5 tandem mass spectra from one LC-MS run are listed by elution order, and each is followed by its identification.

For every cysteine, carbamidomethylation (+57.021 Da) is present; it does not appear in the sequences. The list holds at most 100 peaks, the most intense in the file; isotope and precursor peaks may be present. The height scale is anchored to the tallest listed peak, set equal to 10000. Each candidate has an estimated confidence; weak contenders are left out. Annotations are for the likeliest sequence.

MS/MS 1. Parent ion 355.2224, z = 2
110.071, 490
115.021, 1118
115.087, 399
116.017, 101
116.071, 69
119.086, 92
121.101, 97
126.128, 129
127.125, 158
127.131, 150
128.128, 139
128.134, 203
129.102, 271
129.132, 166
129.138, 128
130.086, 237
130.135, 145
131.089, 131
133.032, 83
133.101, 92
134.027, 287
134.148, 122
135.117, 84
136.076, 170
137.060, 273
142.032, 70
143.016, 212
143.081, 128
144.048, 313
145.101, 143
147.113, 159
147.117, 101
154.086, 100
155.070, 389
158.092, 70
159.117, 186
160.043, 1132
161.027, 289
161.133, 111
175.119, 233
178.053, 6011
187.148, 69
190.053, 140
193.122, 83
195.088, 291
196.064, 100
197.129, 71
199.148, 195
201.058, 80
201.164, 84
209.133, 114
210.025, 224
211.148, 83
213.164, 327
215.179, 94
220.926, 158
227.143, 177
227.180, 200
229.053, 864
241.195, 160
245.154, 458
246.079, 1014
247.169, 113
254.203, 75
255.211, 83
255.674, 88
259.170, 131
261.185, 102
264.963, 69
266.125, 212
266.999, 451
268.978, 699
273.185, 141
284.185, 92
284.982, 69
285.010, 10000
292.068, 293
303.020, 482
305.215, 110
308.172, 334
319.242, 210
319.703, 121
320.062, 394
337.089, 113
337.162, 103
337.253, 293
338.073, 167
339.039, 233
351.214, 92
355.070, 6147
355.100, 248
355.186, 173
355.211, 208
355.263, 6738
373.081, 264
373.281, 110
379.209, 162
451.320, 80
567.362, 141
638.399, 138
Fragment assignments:
- y1, 147.113
- y3, 373.281
- y4++, 255.674
- y5, 567.362
- y5++, 284.185
- y6, 638.399
- y6++, 319.703
- b2, 143.081
- b4, 337.162
- y1-H2O, 129.102
- y1-NH3, 130.086
- a2, 115.087
- immonium H, 110.071
Assignment: AAGHLLK - 90%
Theoretical neutral mass: 708.4283 Da

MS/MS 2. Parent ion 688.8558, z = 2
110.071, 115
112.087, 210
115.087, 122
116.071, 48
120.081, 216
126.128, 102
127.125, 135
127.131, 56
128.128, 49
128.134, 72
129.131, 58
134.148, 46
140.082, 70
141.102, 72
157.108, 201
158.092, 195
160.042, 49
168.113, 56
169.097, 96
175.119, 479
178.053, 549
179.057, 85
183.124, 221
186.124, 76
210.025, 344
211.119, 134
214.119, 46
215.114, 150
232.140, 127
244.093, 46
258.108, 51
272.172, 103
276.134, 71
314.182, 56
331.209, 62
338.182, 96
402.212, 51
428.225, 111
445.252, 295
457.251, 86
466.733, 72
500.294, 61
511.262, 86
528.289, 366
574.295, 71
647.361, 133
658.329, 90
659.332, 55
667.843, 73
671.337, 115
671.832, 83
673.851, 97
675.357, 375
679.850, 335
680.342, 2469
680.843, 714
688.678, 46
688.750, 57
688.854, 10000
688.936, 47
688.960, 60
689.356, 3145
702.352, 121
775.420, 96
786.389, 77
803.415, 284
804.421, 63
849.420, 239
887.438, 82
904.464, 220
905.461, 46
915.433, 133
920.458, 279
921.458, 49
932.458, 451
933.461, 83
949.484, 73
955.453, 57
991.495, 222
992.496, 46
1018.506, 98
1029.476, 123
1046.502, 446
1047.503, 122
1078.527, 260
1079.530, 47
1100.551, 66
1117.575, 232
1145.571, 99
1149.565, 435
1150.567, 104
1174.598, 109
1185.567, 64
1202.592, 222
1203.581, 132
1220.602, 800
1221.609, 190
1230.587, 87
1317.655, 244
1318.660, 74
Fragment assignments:
- y1, 175.119
- y2, 232.140
- y3, 331.209
- y4, 445.252
- y5, 574.295
- y6, 702.352
- y7, 849.420
- y8, 920.458
- y9, 991.495
- y10, 1078.527
- y11, 1149.565
- y12, 1220.602
- b5, 457.251
- b6, 528.289
- b7, 675.357
- b7++, 338.182
- b8, 803.415
- b8++, 402.212
- b9, 932.458
- b9++, 466.733
- b10, 1046.502
- b11, 1145.571
- b12, 1202.592
- y1-H2O, 157.108
- y1-NH3, 158.092
- y2-NH3, 215.114
- y3-NH3, 314.182
- y4-NH3, 428.225
- b2-NH3, 211.119
- b6-NH3, 511.262
- b7-NH3, 658.329
- b8-NH3, 786.389
- b9-NH3, 915.433
- b10-NH3, 1029.476
- b12-NH3, 1185.567
- a6, 500.294
- a7, 647.361
- a8, 775.420
- a9, 904.464
- a10, 1018.506
- a11, 1117.575
- a12, 1174.598
- parent-H2O++, 679.850
- parent-NH3++, 680.342
- parent++, 688.854
- int NV-CO, 186.124
- int NV, 214.119
- int EN, 244.093
- int QE, 258.108
- int FQ, 276.134
- immonium R-NH3, 112.087
- immonium F, 120.081
- b7-NH3 isotope, 659.332
- parent-NH3++ isotope, 680.843
- parent++ isotope, 689.356
- b8 isotope, 804.421
- a9 isotope, 905.461
- y8 isotope, 921.458
- b9 isotope, 933.461
- y9 isotope, 992.496
- b10 isotope, 1047.503
- y10 isotope, 1079.530
- y11 isotope, 1150.567
- y12 isotope, 1221.609
Assignment: RAASAAFQENVGR - 99%
Theoretical neutral mass: 1375.6957 Da

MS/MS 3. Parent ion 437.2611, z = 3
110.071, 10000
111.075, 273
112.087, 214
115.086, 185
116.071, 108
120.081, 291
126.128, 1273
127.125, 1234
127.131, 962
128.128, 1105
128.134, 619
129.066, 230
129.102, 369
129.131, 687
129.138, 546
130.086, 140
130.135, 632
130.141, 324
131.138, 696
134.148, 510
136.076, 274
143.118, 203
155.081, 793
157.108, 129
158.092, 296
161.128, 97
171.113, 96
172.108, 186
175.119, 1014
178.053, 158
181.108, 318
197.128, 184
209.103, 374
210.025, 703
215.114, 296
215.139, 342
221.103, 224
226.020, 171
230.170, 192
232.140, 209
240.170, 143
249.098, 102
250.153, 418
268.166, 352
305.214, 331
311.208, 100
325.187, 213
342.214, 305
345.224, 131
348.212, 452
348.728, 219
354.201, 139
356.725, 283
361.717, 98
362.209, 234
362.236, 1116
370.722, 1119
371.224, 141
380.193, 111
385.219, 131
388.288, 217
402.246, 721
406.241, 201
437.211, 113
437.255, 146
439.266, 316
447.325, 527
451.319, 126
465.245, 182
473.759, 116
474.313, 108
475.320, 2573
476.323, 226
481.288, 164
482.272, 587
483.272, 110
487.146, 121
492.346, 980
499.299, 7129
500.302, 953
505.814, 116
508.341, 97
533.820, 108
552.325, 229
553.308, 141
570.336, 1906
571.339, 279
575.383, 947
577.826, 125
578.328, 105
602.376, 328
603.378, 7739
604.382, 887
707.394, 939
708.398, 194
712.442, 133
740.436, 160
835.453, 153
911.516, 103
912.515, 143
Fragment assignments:
- y1, 175.119
- y3++, 172.108
- y6, 570.336
- b4, 499.299
- b4++, 250.153
- b6, 740.436
- b6++, 370.722
- b7++, 406.241
- y1-H2O, 157.108
- y1-NH3, 158.092
- y6-NH3, 553.308
- b4-H2O, 481.288
- b4-NH3, 482.272
- b6-H2O++, 361.717
- b6-NH3++, 362.209
- a6, 712.442
- int AVGP, 325.187
- immonium R-NH3, 112.087
- b6++ isotope, 371.224
- b4-NH3 isotope, 483.272
- b4 isotope, 500.302
- y6 isotope, 571.339
Assignment: TRLQLQAVGPAR - 90%
Theoretical neutral mass: 1308.7626 Da

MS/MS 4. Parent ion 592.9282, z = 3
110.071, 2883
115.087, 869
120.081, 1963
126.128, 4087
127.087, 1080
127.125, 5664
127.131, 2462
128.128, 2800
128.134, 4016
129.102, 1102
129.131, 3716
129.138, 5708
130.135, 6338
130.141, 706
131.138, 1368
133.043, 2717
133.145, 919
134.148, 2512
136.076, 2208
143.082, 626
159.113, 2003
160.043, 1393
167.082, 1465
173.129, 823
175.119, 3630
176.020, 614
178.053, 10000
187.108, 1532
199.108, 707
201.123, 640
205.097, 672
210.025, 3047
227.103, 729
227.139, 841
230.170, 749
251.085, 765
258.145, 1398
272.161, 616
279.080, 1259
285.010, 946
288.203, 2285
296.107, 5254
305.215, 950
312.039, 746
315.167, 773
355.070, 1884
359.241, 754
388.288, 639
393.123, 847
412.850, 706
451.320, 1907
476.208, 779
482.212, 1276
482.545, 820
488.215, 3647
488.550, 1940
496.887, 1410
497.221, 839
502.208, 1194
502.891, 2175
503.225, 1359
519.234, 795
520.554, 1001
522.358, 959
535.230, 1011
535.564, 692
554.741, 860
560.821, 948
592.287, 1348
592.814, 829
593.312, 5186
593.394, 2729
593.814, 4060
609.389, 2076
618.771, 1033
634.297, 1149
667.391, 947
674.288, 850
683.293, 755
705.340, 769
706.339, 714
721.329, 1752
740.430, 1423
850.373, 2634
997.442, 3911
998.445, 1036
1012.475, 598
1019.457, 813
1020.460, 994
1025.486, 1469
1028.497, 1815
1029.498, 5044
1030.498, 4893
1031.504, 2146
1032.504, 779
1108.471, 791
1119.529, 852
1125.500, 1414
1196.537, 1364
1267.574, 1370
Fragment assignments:
- y5, 721.329
- y6, 850.373
- y7, 997.442
- y8, 1125.500
- y9, 1196.537
- y10, 1267.574
- y10++, 634.297
- y1-H2O, 129.102
- y2-H2O, 258.145
- y8-NH3, 1108.471
- y8-NH3++, 554.741
- b3-H2O, 393.123
- a1, 133.043
- a2, 296.107
- immonium F, 120.081
- immonium Y, 136.076
- y7 isotope, 998.445
Assignment: CYSVAAQFEECREK - 99%
Theoretical neutral mass: 1775.7607 Da

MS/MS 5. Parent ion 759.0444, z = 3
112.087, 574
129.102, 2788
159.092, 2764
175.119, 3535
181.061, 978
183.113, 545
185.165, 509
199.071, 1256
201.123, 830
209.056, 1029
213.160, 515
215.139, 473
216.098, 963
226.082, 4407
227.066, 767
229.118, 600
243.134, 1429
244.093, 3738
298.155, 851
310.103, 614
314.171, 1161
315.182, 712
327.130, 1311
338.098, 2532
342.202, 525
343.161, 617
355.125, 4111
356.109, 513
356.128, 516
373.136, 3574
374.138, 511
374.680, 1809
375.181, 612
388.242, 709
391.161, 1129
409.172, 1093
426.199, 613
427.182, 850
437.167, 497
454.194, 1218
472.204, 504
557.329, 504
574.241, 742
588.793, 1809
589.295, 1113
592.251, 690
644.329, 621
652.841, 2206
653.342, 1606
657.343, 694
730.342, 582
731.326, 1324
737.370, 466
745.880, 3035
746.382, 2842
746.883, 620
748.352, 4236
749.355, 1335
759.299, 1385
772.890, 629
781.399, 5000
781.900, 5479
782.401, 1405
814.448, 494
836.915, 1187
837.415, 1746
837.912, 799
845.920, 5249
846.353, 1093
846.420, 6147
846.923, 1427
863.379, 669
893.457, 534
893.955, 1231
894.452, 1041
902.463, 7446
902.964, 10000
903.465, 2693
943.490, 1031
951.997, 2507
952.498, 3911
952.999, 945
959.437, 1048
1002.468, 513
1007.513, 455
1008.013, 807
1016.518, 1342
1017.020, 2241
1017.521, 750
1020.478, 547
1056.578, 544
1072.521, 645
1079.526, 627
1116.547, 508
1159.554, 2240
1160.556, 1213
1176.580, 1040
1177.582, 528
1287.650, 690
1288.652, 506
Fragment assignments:
- y1, 175.119
- y3, 388.242
- y6, 748.352
- y6++, 374.680
- y7, 863.379
- y10, 1176.580
- y10++, 588.793
- y11++, 652.841
- y12++, 745.880
- y13++, 781.399
- y14++, 845.920
- y15++, 902.463
- y16++, 951.997
- y17++, 1016.518
- b2, 244.093
- b3, 373.136
- b4, 472.204
- y6-H2O, 730.342
- y6-NH3, 731.326
- y7-NH3, 846.353
- y8-NH3, 959.437
- y9-NH3, 1072.521
- y10-NH3, 1159.554
- y11-NH3, 1287.650
- y11-NH3++, 644.329
- y12-NH3++, 737.370
- y13-NH3++, 772.890
- y14-H2O++, 836.915
- y14-NH3++, 837.415
- y15-H2O++, 893.457
- y15-NH3++, 893.955
- y16-NH3++, 943.490
- y17-H2O++, 1007.513
- y17-NH3++, 1008.013
- b2-H2O, 226.082
- b2-NH3, 227.066
- b3-H2O, 355.125
- b3-NH3, 356.109
- b4-H2O, 454.194
- a2, 216.098
- int SL-H2O, 183.113
- int VL-CO, 185.165
- int SL, 201.123
- int VL, 213.160
- int LE-CO, 215.139
- int EV, 229.118
- int LE, 243.134
- int LEA, 314.171
- int WK, 315.182
- int EVL, 342.202
- int NEV, 343.161
- immonium R-NH3, 112.087
- immonium W, 159.092
- b3-H2O isotope, 356.128
- b3 isotope, 374.138
- y6++ isotope, 375.181
- y10++ isotope, 589.295
- y11++ isotope, 653.342
- y12++ isotope, 746.382
- y12++ 2nd isotope, 746.883
- y6 isotope, 749.355
- y13++ isotope, 781.900
- y13++ 2nd isotope, 782.401
- y14-NH3++ isotope, 837.912
- y14++ isotope, 846.420
- y14++ 2nd isotope, 846.923
- y15-NH3++ isotope, 894.452
- y15++ isotope, 902.964
- y15++ 2nd isotope, 903.465
- y16++ isotope, 952.498
- y16++ 2nd isotope, 952.999
- y17++ isotope, 1017.020
- y17++ 2nd isotope, 1017.521
- y10-NH3 isotope, 1160.556
- y10 isotope, 1177.582
- y11-NH3 isotope, 1288.652
Assignment: ENEVLEAWKSLLDACEGRR - 99%
Theoretical neutral mass: 2274.1063 Da

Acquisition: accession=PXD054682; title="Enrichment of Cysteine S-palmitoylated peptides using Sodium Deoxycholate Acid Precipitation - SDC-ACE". Species listed for the study: Acyrthosiphon pisum and Mus musculus. The study introduces SDC-ACE, an enrichment method for S-palmitoylated peptides based on their co-precipitation with sodium deoxycholate under acidic conditions. It is applied to mouse brain, to six mouse tissues compared by TMTpro labelling, and to brains of diabetic db/db mice versus wild type. Sample details: material: tissue membrane protein fraction (pooled TMT mix of six tissues); tmt channels: kidney, heart, brain, liver, brown adipose tissue, white adipose tissue (2 replicates each), tissue mixture; extract: SDC-ACE enriched de-palmitoylated peptides; method: TMTpro labelling, high pH RP fractionation, Orbitrap Exploris 480, HCD; fraction: high pH fraction 03. The digest was prepared with trypsin. Fragmentation = HCD.